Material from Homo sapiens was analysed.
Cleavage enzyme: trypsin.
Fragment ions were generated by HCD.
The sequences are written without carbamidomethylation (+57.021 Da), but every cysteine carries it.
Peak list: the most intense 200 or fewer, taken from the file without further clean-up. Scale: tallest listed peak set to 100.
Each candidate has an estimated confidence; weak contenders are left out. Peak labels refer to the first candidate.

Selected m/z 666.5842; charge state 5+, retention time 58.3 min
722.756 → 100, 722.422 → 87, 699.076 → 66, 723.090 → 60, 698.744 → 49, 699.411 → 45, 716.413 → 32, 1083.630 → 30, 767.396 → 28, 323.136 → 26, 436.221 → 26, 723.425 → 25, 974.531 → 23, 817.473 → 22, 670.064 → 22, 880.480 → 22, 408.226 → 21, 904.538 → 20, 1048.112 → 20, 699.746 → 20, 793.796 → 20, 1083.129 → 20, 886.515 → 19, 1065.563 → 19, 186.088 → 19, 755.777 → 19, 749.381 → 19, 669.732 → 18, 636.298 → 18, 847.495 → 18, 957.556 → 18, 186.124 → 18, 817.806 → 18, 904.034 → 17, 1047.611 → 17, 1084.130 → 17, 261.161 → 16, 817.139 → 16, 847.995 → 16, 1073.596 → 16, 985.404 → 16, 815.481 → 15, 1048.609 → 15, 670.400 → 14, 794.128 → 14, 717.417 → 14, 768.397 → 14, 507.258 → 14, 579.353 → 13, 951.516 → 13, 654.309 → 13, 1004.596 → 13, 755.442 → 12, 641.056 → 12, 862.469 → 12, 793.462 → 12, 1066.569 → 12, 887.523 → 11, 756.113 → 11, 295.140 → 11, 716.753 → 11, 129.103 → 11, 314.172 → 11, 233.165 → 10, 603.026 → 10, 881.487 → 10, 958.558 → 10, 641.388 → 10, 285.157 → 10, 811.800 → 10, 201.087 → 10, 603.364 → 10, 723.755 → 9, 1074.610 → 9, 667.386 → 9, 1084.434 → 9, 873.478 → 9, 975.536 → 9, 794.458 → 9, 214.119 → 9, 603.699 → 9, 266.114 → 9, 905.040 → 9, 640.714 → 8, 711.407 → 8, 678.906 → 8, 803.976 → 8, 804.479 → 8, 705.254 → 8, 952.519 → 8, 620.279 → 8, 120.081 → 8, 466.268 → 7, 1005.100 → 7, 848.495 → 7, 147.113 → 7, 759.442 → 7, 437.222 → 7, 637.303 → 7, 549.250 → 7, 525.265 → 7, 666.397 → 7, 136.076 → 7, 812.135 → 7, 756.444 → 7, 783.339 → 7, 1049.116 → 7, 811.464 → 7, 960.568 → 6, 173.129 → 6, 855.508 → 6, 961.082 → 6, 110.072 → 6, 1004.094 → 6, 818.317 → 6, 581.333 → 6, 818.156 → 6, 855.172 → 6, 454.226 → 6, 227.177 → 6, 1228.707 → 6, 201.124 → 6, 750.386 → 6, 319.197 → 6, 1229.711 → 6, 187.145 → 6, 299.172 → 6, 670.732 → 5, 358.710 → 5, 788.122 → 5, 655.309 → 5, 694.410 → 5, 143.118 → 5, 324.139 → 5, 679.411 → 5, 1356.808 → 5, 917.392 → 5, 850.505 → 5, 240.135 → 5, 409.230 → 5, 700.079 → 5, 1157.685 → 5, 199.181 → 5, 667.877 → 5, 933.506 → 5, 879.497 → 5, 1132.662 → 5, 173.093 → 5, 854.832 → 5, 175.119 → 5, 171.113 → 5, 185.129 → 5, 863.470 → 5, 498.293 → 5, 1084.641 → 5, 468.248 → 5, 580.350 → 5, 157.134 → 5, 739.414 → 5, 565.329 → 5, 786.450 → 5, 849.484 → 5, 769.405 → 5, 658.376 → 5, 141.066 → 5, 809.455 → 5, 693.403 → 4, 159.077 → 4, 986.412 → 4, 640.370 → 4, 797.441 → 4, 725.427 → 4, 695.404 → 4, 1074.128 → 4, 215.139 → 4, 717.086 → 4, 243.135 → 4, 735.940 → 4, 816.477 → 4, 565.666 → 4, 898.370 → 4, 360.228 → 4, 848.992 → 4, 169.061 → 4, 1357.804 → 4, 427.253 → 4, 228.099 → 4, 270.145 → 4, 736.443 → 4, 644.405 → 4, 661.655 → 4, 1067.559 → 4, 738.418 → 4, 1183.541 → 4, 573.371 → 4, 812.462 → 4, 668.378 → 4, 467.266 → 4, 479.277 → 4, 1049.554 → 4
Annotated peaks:
imm. H	110.072
imm. F	120.081
y1-H2O+	129.103
internal-GL-CO	143.118
y1+	147.113
internal-LA-CO	157.134
a2+	159.077
b2-H2O+	169.061
internal-GL	171.113
internal-TA	173.093
internal-LA	185.129
internal-AN	186.088
internal-NV-CO	186.124
internal-LL-CO	199.181
internal-AE	201.087
y2-NH3+	201.124
internal-NV	214.119
internal-EL-CO	215.139
internal-LL	227.177
internal-LF-CO	233.165
internal-EL	243.135
internal-LF	261.161
b3-H2O+	266.114
internal-ANV	285.157
internal-LAN	299.172
internal-LAE	314.172
y3+	319.197
b4-H2O+	323.136
b4-H2O+ isotope	324.139
y6++	358.710
b5-H2O+	436.221
b5-H2O+ isotope	437.222
b5+	454.226
y4+	466.268
internal-PGLAE	468.248
y9++	479.277
b6-H2O+	507.258
b6+	525.265
y16+++	565.329
y16+++ isotope	565.666
y5+	579.353
internal-PGLAEL	581.333
y17+++	603.026
y17+++ isotope	603.364
y17+++ 2nd isotope	603.699
b7-H2O+	636.298
b7-H2O+ isotope	637.303
y18+++	640.714
b7+	654.309
b7+ isotope	655.309
y19+++	669.732
y19+++ isotope	670.064
y19+++ 2nd isotope	670.400
y19+++ 3rd isotope	670.732
y13++	678.906
y13++ isotope	679.411
y20+++	698.744
y20+++ isotope	699.076
y20+++ 2nd isotope	699.411
y20+++ 3rd isotope	699.746
y6+	716.413
y6+ isotope	717.417
y21+++	722.422
y21+++ isotope	722.756
y21+++ 2nd isotope	723.090
y21+++ 3rd isotope	723.425
b8-H2O+	749.381
b8-H2O+ isotope	750.386
y22+++	755.442
y22+++ isotope	755.777
y22+++ 2nd isotope	756.113
y22+++ 3rd isotope	756.444
b8+	767.396
b8+ isotope	768.397
b8+ 2nd isotope	769.405
y23+++	793.462
y23+++ isotope	793.796
y23+++ 2nd isotope	794.128
y23+++ 3rd isotope	794.458
y15++	803.976
y15++ isotope	804.479
y7+	815.481
y24+++	817.139
y24+++ isotope	817.473
y24+++ 2nd isotope	817.806
y16++	847.495
y16++ isotope	847.995
y16++ 2nd isotope	848.495
y16++ 3rd isotope	848.992
y25+++	854.832
y25+++ isotope	855.172
y25+++ 2nd isotope	855.508
b9-H2O+	862.469
b9-H2O+ isotope	863.470
b9+	880.480
b9+ isotope	881.487
y8+	886.515
y8+ isotope	887.523
y17++	904.034
y17++ isotope	904.538
y17++ 2nd isotope	905.040
b10-H2O+	933.506
b10+	951.516
b10+ isotope	952.519
y9+	957.556
y9+ isotope	958.558
y18++	960.568
y19++	1004.094
y19++ isotope	1004.596
y19++ 2nd isotope	1005.100
y20++	1047.611
y20++ isotope	1048.112
y20++ 2nd isotope	1048.609
y20++ 3rd isotope	1049.116
b11+	1065.563
b11+ isotope	1066.569
y21-H2O++	1074.128
y21++	1083.129
y21++ isotope	1083.630
y21++ 2nd isotope	1084.130
y21++ 3rd isotope	1084.641
y22++	1132.662
y12+	1228.707
y12+ isotope	1229.711
y13+	1356.808
y13+ isotope	1357.804
Interpretation: EGPGLAELLANVASSILSHIKASLAAVHLFTAK
ID confidence: 90%
Modified residues: none | Error: +8.7 ppm | Intensity explained: 78% | Species: Homo sapiens | Neutral mass: 3327.885 Da | Residues the ladder does not order: E1-L5, H19-I20, A22-L24, T31-A32